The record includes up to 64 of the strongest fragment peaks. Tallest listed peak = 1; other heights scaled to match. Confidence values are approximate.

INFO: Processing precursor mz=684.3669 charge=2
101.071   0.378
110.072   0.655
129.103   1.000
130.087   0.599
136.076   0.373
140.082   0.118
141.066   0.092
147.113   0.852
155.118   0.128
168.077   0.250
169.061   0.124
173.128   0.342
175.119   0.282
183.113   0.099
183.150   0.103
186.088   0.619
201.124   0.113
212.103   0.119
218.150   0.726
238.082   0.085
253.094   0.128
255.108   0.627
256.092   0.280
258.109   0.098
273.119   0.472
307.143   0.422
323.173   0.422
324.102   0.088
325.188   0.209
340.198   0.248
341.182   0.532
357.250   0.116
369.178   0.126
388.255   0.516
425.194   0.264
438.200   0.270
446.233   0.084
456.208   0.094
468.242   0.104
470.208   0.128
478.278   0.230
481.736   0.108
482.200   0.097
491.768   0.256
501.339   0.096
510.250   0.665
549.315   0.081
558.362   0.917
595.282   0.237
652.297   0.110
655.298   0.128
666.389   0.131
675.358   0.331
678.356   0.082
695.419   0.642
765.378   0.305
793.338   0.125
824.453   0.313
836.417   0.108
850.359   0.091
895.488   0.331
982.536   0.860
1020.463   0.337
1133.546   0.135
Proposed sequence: QGSISAEHGLGLAK - 99%
Modified residues: none
Calculated monoisotopic mass: 1366.7205 Da
Bond coverage: 11 of 13
From protein: D-lactate dehydrogenase (cytochrome) (NCU06441, Q7RYX6)
Organism: Neurospora crassa
Order not shown by the fragments: Q1-G2, G11-L12
Fragment matches: {"y1": 147.113, "y2": 218.150, "y4": 388.255, "y5": 501.339, "y6": 558.362, "y7": 695.419, "y8": 824.453, "y9": 895.488, "y10": 982.536, "y10^2": 491.768, "b2": 186.088, "b3": 273.119, "y1-H2O": 129.103, "y1-NH3": 130.087, "y2-NH3": 201.124, "b2-H2O": 168.077, "b2-NH3": 169.061, "b3-H2O": 255.108, "b3-NH3": 256.092, "b4-NH3": 369.178, "b5-NH3": 456.208, "b7-H2O": 655.298, "b8-NH3": 793.338, "b9-NH3": 850.359, "b9-H2O^2": 425.194, "b10-H2O^2": 481.736, "b11-NH3": 1020.463, "b11-H2O^2": 510.250, "b12-NH3": 1133.546, "a1": 101.071, "parent-H2O^2": 675.358, "imm. H": 110.072}

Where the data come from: The sample was taken from Neurospora crassa. The sample: strain: FGSC 2489; genotype: wild type; medium: Vogel's salts, pre-grown on 2% sucrose; treatment: D-galacturonic acid + L-rhamnose; dose: 1 mM each; time: 2 minute. The digestion used trypsin. Instrument used: Q Exactive.